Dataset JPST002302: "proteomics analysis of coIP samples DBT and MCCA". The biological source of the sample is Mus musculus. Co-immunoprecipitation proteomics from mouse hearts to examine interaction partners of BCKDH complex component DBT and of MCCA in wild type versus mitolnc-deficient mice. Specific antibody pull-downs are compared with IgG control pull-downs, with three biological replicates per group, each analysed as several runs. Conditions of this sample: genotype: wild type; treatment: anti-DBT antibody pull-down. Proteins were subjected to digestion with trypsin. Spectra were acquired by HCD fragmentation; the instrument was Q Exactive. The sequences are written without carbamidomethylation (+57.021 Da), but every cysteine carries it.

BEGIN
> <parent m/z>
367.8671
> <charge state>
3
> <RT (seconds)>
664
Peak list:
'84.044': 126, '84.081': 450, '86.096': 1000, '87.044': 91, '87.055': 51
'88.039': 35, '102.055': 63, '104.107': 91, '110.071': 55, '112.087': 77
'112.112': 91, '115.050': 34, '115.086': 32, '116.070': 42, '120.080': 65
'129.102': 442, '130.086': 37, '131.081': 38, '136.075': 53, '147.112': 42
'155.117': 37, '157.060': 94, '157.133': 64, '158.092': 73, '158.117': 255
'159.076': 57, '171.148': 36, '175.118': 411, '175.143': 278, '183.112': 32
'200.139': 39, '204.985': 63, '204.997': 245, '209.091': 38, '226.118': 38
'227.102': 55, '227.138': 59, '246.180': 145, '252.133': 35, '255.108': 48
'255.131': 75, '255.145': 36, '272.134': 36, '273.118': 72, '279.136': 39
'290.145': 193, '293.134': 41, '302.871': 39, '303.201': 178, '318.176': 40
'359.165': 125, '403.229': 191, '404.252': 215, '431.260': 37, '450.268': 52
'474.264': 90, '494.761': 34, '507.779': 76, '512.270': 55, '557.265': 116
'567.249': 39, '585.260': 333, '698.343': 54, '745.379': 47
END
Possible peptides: none found
Neutral mass: 1100.579 Da